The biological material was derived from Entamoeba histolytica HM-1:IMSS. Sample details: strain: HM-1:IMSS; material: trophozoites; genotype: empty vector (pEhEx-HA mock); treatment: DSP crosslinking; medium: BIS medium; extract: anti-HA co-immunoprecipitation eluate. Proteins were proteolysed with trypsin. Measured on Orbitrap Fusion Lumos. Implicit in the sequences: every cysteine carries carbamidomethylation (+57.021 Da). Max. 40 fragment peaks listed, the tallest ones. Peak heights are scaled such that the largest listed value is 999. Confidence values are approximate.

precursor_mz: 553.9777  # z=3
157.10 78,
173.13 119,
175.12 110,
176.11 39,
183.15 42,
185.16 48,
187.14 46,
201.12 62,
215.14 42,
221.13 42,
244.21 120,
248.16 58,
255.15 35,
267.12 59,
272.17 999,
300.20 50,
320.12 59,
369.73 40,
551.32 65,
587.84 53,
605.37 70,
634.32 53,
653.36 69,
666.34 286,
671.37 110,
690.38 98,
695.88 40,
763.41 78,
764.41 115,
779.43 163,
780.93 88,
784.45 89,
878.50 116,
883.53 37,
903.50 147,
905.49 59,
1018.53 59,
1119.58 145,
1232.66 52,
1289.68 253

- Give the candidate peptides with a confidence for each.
  VGLTDIRPPPLNDPR
Estimated confidence: firm
Lower-ranked matches: none

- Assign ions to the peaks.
    157.10 b2
  175.12 y1
  255.15 y2-NH3
  272.17 y2
  587.84 y10++
  634.32 int(PPPLND)
  695.88 y12++
  780.93 y14++
  905.49 y8
  1289.68 y11

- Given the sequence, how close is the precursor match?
  The m/z should be 553.9774 in theory, so the error is +0.5 ppm.

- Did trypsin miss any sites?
  There are none.

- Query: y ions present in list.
  y1, y2, y8, y10, y11, y12 and y14.

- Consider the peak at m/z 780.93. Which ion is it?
  m/z 780.93 is labelled y14++, which refers to the last 14 residues (GLTDIRPPPLNDPR), charge 2+.